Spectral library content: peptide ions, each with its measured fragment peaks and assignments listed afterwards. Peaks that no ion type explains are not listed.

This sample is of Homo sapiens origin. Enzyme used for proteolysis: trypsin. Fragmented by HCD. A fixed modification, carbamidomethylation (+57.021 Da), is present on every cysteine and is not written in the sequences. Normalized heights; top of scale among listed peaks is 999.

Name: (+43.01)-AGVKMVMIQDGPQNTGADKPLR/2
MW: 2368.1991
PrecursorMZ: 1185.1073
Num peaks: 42
175.12 135 y1+
271.18 30 y2-NH3+
382.21 55 b4-NH3+
385.26 347 y3+
399.23 120 b4+
513.25 172 b5-NH3+
513.35 741 y4+
530.28 94 b5+
612.32 212 b6-NH3+
628.38 71 y5+
629.34 120 b6+
743.36 148 b7-NH3+
756.44 112 y7+
760.38 116 b7+
856.45 73 b8-NH3+
857.48 114 y8+
870.93 42 y16++
873.47 93 b8+
971.52 93 y9+
985.99 58 y18++
1001.52 39 b9+
1050.03 31 y19++
1098.56 39 b10-H2O+
1116.55 95 b10+
1176.59 260 p-NH3++
1196.64 171 y11+
1235.66 58 y12-H2O+
1236.64 62 y12-NH3+
1253.66 999 y12+
1351.66 54 y13-NH3+
1368.68 310 y13+
1478.73 43 y14-H2O+
1479.72 206 y14-NH3+
1496.74 470 y14+
1591.82 31 y15-H2O+
1592.82 38 y15-NH3+
1609.83 309 y15+
1723.84 65 b17-H2O+
1740.87 362 y16+
1822.91 28 y17-NH3+
1839.93 147 y17+
1971.00 97 y18+
Estimated confidence: confident, 98%